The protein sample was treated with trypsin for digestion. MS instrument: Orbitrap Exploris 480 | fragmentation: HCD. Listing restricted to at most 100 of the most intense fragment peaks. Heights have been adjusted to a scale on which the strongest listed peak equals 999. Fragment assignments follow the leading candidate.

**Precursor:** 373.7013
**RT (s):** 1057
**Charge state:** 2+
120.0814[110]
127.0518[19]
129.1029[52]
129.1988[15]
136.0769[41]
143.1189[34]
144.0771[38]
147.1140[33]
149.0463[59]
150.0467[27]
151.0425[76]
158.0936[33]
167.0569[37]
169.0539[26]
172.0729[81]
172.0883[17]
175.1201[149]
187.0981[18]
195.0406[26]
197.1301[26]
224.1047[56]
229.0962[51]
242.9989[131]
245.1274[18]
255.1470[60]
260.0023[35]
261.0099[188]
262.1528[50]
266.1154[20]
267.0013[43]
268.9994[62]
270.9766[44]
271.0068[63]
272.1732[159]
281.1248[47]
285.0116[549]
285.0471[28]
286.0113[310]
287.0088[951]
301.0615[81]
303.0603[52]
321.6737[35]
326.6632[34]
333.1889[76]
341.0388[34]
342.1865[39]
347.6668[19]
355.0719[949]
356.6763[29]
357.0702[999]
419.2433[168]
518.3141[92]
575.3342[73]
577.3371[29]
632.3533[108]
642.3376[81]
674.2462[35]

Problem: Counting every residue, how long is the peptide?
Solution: Its length is 7 residues.

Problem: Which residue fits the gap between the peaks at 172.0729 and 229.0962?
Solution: For a gap of 57.0233, the match is glycine (G), with residue mass 57.0215.

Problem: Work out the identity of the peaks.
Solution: y1 +R 175.1201 | y2 +P 272.1732 | y3 +F 419.2433 | y4 +V 518.3141 | y5 +G 575.3342 | y6 +G 632.3533 | b2 +NG 172.0729 | b3 +G 229.0962 | y1-NH3 158.0936 | y2-NH3 255.1470 | a2 144.0771 | imm(F) 120.0814

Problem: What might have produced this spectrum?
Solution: NGGVFPR (99%)

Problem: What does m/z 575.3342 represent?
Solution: m/z 575.3342 is due to y5, that is, the last 5 residues (GVFPR), charge 1+.

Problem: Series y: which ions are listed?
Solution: y1, y2, y3, y4, y5 and y6.

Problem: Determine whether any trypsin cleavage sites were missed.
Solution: None present.